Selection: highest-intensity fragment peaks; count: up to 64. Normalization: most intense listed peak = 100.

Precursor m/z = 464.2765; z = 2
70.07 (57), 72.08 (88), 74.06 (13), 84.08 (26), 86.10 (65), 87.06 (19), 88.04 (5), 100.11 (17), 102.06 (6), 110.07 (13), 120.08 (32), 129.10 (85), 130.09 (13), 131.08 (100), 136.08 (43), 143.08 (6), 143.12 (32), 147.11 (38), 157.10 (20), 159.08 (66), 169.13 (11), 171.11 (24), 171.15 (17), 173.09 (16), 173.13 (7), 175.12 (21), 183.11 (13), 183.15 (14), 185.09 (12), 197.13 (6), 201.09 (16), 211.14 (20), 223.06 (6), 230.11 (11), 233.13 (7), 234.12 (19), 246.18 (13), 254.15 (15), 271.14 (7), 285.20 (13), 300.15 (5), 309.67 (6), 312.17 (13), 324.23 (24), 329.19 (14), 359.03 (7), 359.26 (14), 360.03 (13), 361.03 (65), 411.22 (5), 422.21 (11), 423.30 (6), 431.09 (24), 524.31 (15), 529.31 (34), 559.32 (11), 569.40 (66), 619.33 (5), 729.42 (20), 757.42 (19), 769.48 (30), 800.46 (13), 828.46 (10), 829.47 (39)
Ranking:
* SAAEPLLVK: 90%
Mods: none
Chemical formula: C42H74N10O13
Calculated monoisotopic mass: 926.5437 Da
Protein match: Uncharacterized protein (SMACR_02229, A0A8S8ZSZ6)
Protein positions: 208-216
Organism: Sordaria macrospora
Stretches of unproven order: S1-A2, P5-L6
Fragment ions: 131.08 [a2]; 72.08 [imm. V]; 129.10 [y1-H2O]; 569.40 [y5]; 159.08 [b2]; 86.10 [imm. L/I]; 70.07 [imm. P]; 147.11 [y1]; 769.48 [y7]; 84.08 [imm. K-NH3]; 324.23 [int. PLL]; 359.26 [y3]; 130.09 [y1-NH3]; 246.18 [y2]; 285.20 [y5++]; 230.11 [b3]; 423.30 [int. PLLV]; 102.06 [imm. E]; 411.22 [int. AEPL]

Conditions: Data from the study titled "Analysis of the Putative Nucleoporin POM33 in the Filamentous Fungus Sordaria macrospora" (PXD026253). Origin (species): Sordaria macrospora. Experimental condition: material: mycelium; medium: biomalt maize medium (BMM), liquid; time: 3 days growth; extract: anti-TagRFP-T pulldown, in-gel tryptic digest. Enzyme used for proteolysis: trypsin. The data come from Q Exactive HF. Where isotope peaks gave a fragment's charge, it was converted to its singly charged m/z.